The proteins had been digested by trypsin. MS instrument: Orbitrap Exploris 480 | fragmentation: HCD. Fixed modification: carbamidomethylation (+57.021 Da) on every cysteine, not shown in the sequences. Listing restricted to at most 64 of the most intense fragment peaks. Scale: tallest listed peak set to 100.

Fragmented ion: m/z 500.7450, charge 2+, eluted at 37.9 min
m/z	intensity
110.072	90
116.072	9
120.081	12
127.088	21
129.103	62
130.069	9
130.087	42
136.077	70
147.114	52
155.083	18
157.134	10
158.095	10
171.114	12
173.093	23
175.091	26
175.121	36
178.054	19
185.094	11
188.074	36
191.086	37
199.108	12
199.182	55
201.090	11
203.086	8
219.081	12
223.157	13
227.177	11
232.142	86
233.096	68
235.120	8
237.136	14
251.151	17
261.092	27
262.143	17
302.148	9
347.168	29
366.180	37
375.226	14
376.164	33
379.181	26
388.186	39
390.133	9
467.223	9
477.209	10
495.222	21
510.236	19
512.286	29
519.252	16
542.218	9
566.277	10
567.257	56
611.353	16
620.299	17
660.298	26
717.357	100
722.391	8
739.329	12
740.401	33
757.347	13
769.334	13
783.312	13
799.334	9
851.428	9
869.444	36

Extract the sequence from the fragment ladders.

Since the precursor at m/z 500.7450 has charge 2+, its neutral mass is 999.475 Da.

Reading from the C-terminal end, the y series starts at water plus a proton (19.018):
y1 147.114: +128.096 = K
y2 262.143: +115.029 = D
y3 375.226: +113.083 = L/I
y4 512.286: +137.060 = H
y5 611.353: +99.067 = V
y6 740.401: +129.048 = E
y7 869.444: +129.043 = E
Last y ion to whole peptide (MH+): 131.04 = M

The b ladder begins at 1.007 (a proton) and is read from the N-terminus:
b2 261.092: +260.085 = a gap consistent with E + M
b3 390.133: +129.041 = E

Match: MEEVHIDK, calculated mass 999.470 Da. The ladders do not distinguish L from I.

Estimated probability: 0.99
Assigned peaks:
y1 +K: 147.114
y2 +D: 262.143
y3 +I: 375.226
y4 +H: 512.286
y5 +V: 611.353
y6 +E: 740.401
y7 +E: 869.444
b2 +ME: 261.092
b3 +E: 390.133
y1-H2O: 129.103
y1-NH3: 130.087
y6-H2O: 722.391
y7-H2O: 851.428
a2: 233.096
internal-EVH: 366.180
internal-EEVH: 495.222
immonium H: 110.072